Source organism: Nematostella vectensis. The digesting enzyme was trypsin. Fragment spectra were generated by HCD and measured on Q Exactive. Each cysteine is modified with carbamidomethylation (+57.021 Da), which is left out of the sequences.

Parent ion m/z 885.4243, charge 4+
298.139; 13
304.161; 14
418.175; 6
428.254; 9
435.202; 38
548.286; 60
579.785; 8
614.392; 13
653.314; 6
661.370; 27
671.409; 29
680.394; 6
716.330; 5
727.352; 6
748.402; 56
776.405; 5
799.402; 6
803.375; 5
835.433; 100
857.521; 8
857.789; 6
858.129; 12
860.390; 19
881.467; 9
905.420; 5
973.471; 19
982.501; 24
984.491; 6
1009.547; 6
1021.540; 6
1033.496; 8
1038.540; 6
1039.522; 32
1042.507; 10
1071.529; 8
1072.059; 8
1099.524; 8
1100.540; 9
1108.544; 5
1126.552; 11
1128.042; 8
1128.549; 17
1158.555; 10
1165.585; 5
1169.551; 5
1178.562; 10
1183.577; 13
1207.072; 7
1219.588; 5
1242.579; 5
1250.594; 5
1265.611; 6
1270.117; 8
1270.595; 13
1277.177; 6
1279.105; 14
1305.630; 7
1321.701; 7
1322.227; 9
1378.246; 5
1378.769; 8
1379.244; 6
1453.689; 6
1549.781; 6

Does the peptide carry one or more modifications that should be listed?
No, none.

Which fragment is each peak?
y2 (304.161); y3-NH3 (418.175); b4 (428.254); y3 (435.202); y4 (548.286); b11^2 (579.785); b12^2 (653.314); y5 (661.370); b6 (716.330); y6 (748.402); b7 (803.375); y7 (835.433); b8 (860.390); y18-NH3^2 (905.420); b9 (973.471); y8 (982.501); b18-H2O^2 (1033.496); y9 (1039.522); b18^2 (1042.507); b20^2 (1099.524); y10-H2O (1108.544); y10 (1126.552); b21^2 (1128.042); b21^2+i (1128.549); b11 (1158.555); y11-H2O (1165.585); b22-H2O^2 (1169.551); b22^2 (1178.562); y11 (1183.577); b23^2 (1207.072); y23^2 (1219.588); b24^2 (1250.594); b25-NH3^2 (1270.595); b25^2 (1279.105); b12 (1305.630)

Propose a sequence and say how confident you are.
KLADQCSGLQGFFIFHSFGGGTGSGFSSLLMER
Est. probability: 99%

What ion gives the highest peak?
m/z 835.433 = y7; the last 7 residues (SSLLMER), charge 1+.

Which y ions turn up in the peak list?
y2, y3, y4, y5, y6, y7, y8, y9, y10, y11 and y23.